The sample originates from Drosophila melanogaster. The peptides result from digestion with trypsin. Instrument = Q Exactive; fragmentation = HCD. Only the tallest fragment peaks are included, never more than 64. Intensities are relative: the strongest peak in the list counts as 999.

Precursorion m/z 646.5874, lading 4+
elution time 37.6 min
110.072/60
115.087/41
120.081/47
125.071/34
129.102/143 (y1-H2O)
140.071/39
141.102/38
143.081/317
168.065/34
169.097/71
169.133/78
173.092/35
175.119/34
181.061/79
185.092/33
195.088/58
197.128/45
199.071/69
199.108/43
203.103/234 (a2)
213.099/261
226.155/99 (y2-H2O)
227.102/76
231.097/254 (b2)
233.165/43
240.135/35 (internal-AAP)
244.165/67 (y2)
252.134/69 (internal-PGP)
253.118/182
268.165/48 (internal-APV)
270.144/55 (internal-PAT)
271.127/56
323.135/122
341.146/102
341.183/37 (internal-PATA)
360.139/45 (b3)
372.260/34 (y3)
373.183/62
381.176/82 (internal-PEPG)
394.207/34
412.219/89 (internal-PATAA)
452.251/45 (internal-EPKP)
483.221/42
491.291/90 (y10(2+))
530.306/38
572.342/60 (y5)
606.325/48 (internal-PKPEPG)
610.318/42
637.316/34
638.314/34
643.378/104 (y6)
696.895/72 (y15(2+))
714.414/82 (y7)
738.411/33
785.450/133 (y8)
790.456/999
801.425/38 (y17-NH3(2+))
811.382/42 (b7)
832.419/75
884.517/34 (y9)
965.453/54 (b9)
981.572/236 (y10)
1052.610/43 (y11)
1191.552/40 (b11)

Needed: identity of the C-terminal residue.
K, lysine.

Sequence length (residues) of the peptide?
26 residues long.

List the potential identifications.
TEEPKPEPGPEPATAAPVAAAAEKPK
How sure: 99%

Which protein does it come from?
JIL-1 anchoring and stabilizing protein, isoform A (Jasper, Q9VAA9), residues 117 to 142.